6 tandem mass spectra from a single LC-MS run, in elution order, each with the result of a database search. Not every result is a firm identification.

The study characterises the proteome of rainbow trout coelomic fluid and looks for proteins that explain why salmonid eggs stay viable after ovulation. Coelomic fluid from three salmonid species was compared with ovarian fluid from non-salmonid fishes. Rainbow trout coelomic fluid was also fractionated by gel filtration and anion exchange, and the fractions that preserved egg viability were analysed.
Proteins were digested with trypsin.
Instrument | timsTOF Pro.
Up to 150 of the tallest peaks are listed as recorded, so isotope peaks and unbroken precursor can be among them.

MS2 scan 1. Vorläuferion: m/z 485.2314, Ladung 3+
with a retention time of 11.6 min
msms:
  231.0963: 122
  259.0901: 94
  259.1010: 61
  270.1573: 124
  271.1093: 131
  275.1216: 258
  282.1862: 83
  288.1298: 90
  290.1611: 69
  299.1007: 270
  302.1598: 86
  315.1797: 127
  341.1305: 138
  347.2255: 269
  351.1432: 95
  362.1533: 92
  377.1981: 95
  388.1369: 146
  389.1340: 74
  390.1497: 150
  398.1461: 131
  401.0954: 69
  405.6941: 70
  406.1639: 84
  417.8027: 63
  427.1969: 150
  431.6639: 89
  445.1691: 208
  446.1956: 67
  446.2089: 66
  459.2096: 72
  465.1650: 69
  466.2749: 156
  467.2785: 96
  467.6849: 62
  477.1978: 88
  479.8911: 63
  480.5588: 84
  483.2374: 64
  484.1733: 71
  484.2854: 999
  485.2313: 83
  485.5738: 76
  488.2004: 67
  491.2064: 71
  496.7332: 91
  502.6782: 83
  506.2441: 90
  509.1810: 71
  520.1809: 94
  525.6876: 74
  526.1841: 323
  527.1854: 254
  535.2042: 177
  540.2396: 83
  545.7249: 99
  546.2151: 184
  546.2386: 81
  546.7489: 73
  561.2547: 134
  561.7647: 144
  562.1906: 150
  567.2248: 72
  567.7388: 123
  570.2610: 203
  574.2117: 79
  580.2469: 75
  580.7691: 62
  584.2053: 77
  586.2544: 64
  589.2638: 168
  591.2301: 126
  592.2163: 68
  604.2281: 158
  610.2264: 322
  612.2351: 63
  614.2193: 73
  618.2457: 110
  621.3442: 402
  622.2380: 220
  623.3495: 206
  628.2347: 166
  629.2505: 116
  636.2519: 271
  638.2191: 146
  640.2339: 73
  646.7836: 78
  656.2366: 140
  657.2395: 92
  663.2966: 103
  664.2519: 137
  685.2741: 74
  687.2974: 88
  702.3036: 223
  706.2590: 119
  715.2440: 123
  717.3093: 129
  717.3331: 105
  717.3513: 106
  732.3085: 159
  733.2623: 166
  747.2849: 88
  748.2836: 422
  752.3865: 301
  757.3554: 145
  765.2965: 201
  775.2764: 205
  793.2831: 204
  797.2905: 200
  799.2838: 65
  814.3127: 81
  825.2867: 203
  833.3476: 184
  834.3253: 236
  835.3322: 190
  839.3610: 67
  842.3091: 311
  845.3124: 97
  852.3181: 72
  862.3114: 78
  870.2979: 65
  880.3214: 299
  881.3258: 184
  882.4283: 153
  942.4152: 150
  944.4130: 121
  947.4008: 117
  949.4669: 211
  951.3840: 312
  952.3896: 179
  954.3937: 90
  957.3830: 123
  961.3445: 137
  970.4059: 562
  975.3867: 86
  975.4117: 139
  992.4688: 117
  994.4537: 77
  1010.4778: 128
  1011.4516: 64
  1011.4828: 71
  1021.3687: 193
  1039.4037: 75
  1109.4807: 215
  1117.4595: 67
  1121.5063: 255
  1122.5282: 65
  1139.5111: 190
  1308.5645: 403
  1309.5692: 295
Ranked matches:
- KWEEEMHHSLK, high, 99%
Molecular formula: C64H96N18O19S; Theoretical neutral mass: 1452.6820 Da; Cleavages seen: 7 of 10
Ion assignments:
315.1797  b2
347.2255  y3
362.1533  int(HHS)
388.1369  int(EEE)
398.1461  int(EMH)
406.1639  int(MHH)
427.1969  b3-NH3
445.1691  int(WEE)
466.2749  y4-H2O
467.2785  y4-H2O isotope
477.1978  b7-NH3 2+
485.2313  p 3+
496.7332  y8-H2O 2+
535.2042  int(EMHH)
545.7249  b8-NH3 2+
561.2547  y9-H2O 2+
570.2610  y9 2+
574.2117  int(WEEE)
621.3442  y5
663.2966  y10 2+
685.2741  b5-NH3
702.3036  b5
752.3865  y6
833.3476  b6
942.4152  a7
970.4059  b7
992.4688  y8-H2O
1010.4778  y8
1011.4828  y8 isotope
1121.5063  y9-H2O
1139.5111  y9
1308.5645  y10-NH3
1309.5692  y10-NH3 isotope

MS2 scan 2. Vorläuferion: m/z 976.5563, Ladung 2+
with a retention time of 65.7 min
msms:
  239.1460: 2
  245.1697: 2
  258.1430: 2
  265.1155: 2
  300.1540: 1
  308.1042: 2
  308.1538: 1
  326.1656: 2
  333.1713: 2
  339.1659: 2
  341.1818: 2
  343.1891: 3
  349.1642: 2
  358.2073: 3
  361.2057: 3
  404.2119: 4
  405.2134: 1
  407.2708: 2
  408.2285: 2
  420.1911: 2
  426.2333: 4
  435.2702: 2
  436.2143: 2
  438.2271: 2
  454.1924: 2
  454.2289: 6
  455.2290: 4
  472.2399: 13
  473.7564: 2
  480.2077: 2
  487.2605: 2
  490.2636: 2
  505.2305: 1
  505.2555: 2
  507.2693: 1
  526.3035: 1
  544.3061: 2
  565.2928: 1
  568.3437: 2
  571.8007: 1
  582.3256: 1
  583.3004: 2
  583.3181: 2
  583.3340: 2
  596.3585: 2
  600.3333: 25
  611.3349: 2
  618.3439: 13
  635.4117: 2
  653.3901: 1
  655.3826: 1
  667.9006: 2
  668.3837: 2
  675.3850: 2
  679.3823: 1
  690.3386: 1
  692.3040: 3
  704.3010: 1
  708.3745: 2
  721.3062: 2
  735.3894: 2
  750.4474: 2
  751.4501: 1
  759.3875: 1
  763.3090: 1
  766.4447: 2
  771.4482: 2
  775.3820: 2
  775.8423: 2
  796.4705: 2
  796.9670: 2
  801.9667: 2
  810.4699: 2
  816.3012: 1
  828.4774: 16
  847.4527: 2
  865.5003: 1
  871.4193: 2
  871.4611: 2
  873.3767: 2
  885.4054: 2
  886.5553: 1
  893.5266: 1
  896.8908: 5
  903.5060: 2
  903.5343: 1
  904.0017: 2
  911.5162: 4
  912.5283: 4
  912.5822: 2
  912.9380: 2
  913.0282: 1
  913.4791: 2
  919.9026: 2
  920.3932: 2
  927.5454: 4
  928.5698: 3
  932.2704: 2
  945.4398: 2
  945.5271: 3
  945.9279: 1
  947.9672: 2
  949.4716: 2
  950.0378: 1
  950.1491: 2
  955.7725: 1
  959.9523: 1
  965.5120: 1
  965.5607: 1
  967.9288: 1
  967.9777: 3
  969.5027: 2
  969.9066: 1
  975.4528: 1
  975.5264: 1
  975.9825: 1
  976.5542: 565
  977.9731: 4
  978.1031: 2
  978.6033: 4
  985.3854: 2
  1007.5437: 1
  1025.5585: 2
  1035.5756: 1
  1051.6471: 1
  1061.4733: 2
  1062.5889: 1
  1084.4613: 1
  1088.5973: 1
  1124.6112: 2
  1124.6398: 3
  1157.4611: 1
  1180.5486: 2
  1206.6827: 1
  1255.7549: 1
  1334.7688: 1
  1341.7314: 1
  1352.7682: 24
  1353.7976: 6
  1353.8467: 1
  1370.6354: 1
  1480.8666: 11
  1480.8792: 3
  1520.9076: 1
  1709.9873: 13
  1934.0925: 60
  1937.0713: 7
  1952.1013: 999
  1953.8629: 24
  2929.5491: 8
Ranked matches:
- ELTQKPTINVPLLTAGEK, fairly high, 90%
Molecular formula: C87H150N22O28; Theoretical neutral mass: 1951.0990 Da; Cleavages seen: 12 of 17
Ion assignments:
258.1430  y2-H2O
326.1656  b3-H2O
333.1713  y3
404.2119  y4
405.2134  y4 isotope
454.2289  b4-H2O
455.2290  b4-H2O isotope
472.2399  b4
505.2555  y5
582.3256  b5-H2O
583.3004  b5-NH3
600.3333  b5
611.3349  b11 2+
618.3439  y6
668.3837  y13-NH3 2+
679.3823  b6-H2O
766.4447  b14-NH3 2+
801.9667  b15-NH3 2+
810.4699  b15 2+
828.4774  y8
903.5060  b17 2+
904.0017  b17 2+ isotope
911.5162  b8
927.5454  y9
976.5542  p 2+
1007.5437  b9-H2O
1025.5585  b9
1124.6398  b10
1334.7688  b12
1352.7682  y13
1480.8666  y14
1709.9873  y16
1952.1013  p

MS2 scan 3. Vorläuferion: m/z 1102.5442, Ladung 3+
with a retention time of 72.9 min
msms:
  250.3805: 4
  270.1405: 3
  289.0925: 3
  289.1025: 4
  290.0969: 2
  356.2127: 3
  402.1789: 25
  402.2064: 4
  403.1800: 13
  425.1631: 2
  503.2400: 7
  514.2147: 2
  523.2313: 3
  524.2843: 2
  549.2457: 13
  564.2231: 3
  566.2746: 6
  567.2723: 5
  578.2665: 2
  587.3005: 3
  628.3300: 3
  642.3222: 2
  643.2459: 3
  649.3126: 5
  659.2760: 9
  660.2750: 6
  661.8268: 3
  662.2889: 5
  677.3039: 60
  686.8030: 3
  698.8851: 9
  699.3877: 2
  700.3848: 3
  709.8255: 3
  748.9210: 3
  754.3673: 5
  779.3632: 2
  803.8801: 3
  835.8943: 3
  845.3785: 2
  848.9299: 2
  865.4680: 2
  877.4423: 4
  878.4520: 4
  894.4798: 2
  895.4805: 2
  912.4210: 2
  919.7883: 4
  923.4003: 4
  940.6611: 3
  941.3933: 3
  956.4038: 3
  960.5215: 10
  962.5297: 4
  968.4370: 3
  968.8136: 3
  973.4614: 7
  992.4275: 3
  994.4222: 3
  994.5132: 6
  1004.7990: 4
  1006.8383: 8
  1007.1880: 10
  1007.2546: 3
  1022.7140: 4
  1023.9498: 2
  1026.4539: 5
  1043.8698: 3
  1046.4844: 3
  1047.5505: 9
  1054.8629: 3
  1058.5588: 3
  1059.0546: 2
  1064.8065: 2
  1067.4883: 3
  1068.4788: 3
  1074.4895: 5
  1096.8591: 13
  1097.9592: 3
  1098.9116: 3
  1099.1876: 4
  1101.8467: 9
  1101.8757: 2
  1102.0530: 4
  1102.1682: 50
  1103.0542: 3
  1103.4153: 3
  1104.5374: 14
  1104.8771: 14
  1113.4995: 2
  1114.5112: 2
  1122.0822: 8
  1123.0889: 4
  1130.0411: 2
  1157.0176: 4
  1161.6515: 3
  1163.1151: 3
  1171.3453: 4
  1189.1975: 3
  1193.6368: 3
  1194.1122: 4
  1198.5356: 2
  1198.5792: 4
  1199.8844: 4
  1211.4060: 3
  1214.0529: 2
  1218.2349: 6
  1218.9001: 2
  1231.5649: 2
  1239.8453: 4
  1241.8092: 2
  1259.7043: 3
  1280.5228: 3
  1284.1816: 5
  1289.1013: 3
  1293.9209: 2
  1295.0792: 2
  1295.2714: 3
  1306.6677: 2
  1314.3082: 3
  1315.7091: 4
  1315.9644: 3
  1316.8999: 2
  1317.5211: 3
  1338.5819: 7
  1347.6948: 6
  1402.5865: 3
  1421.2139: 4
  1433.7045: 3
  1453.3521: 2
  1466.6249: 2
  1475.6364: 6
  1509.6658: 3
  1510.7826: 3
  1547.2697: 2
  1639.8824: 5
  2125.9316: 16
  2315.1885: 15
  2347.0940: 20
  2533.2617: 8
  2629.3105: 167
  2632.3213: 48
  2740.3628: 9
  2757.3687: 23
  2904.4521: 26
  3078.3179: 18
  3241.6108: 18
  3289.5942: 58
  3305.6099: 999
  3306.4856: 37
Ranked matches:
- C[Carbamidomethyl]QIFQPM[Oxidation]AAQQEAFGSVHVLSPPPTQPAPR, low, 60%
- another sequence or form, low, 40%
Ion assignments:
289.0925  b2
402.1789  b3
403.1800  b3 isotope
524.2843  y10 2+
549.2457  b4
649.3126  a5
677.3039  b5
698.8851  y13 2+
699.3877  y13 2+ isotope
960.5215  y9
968.8136  y27 3+
992.4275  b8
1023.9498  b18 2+
1047.5505  y10
1096.8591  p-NH3 3+
1122.0822  y21 2+
1130.0411  b20 2+
1259.7043  y12
1639.8824  y16
2629.3105  y25
2740.3628  y26-NH3
2757.3687  y26
2904.4521  y27
3305.6099  p

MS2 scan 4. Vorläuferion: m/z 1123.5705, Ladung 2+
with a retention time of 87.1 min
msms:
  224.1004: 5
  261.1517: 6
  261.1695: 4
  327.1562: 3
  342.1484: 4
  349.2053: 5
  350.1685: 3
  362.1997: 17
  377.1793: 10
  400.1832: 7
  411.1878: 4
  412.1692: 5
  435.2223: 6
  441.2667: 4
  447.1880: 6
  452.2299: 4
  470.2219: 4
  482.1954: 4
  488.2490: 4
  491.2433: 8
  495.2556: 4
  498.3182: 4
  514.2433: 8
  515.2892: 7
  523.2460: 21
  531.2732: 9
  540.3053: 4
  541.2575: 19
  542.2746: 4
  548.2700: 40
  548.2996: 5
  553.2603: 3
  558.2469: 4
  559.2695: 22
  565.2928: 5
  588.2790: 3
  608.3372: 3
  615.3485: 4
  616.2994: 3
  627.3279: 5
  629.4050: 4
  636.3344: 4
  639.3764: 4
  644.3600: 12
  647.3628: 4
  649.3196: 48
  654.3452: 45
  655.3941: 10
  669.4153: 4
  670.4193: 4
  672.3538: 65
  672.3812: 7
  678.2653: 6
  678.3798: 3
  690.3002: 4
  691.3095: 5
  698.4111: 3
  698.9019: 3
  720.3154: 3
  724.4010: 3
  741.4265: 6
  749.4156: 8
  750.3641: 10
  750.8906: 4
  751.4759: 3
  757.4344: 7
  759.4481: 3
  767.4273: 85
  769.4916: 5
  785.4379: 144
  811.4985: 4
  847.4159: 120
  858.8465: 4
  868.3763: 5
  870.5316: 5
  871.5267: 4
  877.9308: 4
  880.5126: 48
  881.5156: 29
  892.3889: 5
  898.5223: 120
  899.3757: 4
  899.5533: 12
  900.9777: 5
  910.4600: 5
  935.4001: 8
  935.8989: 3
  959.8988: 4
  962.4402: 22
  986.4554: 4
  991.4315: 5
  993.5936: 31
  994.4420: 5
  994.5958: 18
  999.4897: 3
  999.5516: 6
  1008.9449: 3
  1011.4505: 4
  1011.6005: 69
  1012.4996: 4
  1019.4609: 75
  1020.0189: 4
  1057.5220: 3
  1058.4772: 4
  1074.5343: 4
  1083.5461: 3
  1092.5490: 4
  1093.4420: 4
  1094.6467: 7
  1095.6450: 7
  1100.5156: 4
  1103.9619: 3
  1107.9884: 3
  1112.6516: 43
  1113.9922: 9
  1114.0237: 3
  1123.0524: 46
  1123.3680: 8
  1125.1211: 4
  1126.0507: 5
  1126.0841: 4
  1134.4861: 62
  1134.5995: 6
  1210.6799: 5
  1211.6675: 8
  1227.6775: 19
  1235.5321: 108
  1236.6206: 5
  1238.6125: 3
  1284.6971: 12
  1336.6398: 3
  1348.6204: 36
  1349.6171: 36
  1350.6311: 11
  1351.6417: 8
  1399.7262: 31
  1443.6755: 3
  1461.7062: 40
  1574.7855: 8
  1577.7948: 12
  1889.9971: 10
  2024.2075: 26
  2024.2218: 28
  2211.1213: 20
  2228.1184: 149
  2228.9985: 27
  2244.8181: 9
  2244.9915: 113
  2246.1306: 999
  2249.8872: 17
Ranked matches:
- EGTASILILLTDGDPTTGETNK, high, 99%
Molecular formula: C95H160N24O38; Theoretical neutral mass: 2245.1325 Da; Cleavages seen: 16 of 21
Ion assignments:
261.1517  y2
362.1997  y3
491.2433  y4
531.2732  a6
541.2575  b6-H2O
548.2700  y5
559.2695  b6
644.3600  a7
649.3196  y6
654.3452  b7-H2O
672.3538  b7
750.3641  y7
767.4273  b8-H2O
785.4379  b8
847.4159  y8
870.5316  a9
880.5126  b9-H2O
881.5156  b9-H2O isotope
898.5223  b9
900.9777  y17 2+
962.4402  y9
993.5936  b10-H2O
994.5958  b10-H2O isotope
1011.6005  b10
1019.4609  y10
1094.6467  b11-H2O
1095.6450  b11-H2O isotope
1112.6516  b11
1134.4861  y11
1227.6775  b12
1235.5321  y12
1284.6971  b13
1348.6204  y13
1349.6171  y13 isotope
1350.6311  y13 2nd isotope
1351.6417  y13 3rd isotope
1399.7262  b14
1461.7062  y14
1574.7855  y15
2246.1306  p

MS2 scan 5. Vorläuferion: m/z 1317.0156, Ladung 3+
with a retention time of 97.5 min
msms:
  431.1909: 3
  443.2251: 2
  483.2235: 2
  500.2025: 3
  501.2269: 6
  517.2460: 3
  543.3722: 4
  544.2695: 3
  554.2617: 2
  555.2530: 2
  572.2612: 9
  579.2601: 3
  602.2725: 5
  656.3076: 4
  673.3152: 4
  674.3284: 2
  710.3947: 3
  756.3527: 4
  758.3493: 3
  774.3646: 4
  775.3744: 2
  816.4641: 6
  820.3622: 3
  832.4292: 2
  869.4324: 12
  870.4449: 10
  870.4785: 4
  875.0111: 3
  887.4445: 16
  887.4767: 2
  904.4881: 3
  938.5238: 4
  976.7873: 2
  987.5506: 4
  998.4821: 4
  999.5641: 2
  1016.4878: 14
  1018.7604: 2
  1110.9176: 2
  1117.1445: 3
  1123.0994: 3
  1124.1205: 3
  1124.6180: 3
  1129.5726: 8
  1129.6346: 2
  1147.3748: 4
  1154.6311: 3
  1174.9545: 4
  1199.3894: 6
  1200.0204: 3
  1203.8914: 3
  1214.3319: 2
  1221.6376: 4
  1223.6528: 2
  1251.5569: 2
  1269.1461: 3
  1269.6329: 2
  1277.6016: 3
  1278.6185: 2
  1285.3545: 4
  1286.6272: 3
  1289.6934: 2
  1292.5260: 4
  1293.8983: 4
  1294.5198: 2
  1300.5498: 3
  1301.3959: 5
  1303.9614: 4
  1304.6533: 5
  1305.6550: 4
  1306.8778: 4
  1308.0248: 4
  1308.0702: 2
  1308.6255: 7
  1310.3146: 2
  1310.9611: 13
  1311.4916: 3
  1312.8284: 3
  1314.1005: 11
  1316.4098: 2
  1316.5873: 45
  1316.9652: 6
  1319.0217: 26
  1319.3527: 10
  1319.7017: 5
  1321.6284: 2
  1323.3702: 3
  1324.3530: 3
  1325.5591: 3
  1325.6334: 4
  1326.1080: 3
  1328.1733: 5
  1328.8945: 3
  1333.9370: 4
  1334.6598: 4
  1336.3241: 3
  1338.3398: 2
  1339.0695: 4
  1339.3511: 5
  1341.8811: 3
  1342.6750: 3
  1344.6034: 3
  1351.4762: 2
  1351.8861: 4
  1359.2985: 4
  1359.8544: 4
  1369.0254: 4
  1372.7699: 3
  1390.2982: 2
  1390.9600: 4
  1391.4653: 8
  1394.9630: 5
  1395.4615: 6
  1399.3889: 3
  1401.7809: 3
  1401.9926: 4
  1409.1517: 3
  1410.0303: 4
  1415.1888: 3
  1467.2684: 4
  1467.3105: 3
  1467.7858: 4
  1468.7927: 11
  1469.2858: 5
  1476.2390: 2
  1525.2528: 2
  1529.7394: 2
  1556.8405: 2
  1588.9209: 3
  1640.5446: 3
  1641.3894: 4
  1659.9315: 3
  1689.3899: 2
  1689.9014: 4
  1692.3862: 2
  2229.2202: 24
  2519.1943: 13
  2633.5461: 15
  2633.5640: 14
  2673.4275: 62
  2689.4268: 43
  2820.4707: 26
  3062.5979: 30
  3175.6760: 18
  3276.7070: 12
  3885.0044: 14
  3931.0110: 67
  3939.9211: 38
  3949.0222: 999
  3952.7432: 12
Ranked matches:
- GTEAAAATTIEIM[Oxidation]PM[Oxidation]SLPGTVMLNRPFLVLIVEDSTK, low, 40%
- GTEAAAATTIEIMPM[Oxidation]SLPGTVM[Oxidation]LNRPFLVLIVEDSTK, very low, 10%
- GTEAAAATTIEIM[Oxidation]PMSLPGTVM[Oxidation]LNRPFLVLIVEDSTK, very low, 5%
- another sequence or form, low, 45%
These differ only in where the modification sits.
Ion assignments (best match):
483.2235  b6-H2O
501.2269  b6
544.2695  a7
554.2617  b7-H2O
572.2612  b7
579.2601  y5
673.3152  b8
756.3527  b9-H2O
774.3646  b9
775.3744  b9 isotope
869.4324  b10-H2O
887.4445  b10
887.4767  y8-NH3
904.4881  y8
987.5506  y17 2+
998.4821  b11-H2O
1016.4878  b11
1129.5726  b12
1286.6272  b25-NH3 2+
1334.6598  b26-H2O 2+
1467.2684  y26 2+
1689.3899  y30 2+
1689.9014  y30 2+ isotope
2229.2202  y20
2673.4275  y24
2820.4707  y25
3062.5979  y27
3175.6760  y28
3276.7070  y29
3949.0222  p

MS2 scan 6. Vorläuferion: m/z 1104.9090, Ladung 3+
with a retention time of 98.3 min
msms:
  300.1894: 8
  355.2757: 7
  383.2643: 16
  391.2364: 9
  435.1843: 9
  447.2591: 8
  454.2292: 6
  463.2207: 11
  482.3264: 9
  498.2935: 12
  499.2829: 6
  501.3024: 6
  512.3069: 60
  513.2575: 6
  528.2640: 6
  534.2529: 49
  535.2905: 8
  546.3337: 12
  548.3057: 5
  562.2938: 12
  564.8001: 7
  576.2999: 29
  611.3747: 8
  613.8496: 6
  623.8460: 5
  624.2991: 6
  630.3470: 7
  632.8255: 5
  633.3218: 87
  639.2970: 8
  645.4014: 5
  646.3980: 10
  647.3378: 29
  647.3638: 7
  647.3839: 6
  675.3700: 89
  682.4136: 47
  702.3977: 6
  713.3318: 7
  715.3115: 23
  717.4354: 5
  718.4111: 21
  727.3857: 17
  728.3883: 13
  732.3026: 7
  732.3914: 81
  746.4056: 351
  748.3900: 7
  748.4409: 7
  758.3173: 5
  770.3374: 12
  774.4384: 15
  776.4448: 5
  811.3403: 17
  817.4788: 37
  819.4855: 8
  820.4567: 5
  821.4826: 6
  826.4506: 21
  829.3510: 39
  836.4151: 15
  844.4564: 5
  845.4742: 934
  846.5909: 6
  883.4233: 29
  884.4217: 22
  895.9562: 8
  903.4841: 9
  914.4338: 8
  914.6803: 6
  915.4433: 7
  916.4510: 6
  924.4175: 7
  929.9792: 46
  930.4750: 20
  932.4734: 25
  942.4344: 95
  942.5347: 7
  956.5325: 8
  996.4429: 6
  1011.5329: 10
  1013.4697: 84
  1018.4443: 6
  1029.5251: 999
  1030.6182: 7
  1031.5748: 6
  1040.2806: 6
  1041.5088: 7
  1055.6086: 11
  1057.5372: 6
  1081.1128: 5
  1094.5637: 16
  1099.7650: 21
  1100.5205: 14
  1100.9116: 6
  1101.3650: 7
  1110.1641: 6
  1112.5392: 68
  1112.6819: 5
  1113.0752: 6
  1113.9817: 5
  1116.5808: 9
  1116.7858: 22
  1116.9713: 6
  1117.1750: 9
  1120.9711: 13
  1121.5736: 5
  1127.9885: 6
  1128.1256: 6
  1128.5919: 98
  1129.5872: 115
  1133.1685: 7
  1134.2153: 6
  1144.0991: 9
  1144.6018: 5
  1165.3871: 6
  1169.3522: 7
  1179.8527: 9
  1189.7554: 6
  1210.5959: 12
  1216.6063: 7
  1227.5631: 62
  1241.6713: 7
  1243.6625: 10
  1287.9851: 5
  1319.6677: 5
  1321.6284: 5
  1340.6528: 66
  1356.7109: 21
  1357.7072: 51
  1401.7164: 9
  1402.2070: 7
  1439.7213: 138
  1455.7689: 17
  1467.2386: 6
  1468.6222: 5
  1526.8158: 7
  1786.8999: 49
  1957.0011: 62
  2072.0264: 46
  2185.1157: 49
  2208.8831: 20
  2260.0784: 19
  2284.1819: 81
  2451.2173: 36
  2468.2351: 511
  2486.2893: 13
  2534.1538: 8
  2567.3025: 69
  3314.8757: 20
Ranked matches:
- VIVAEYAVPIQDC[Carbamidomethyl]TNIAVDIVPPSLEDMLK, fairly high, 90%
Molecular formula: C148H242N34O47S2; Theoretical neutral mass: 3311.7033 Da; Cleavages seen: 17 of 29
Ion assignments:
383.2643  b4
391.2364  y3
435.1843  int(AEYA)
454.2292  int(PIQD)
463.2207  int(VAEY)
512.3069  b5
564.8001  y10 2+
639.2970  int(PPSLED)
675.3700  b6
718.4111  a7
746.4056  b7
748.3900  y6
817.4788  a8
820.4567  y15 2+
845.4742  b8
932.4734  y8
942.5347  b9
1029.5251  y9
1055.6086  b10
1128.5919  y10
1129.5872  y10 isotope
1241.6713  y11
1319.6677  y24 2+
1356.7109  y12
1455.7689  y13
1526.8158  y14
1786.8999  b16
1957.0011  b18
2072.0264  b19
2185.1157  b20
2284.1819  b21
2451.2173  y22-NH3
2468.2351  y22
2567.3025  y23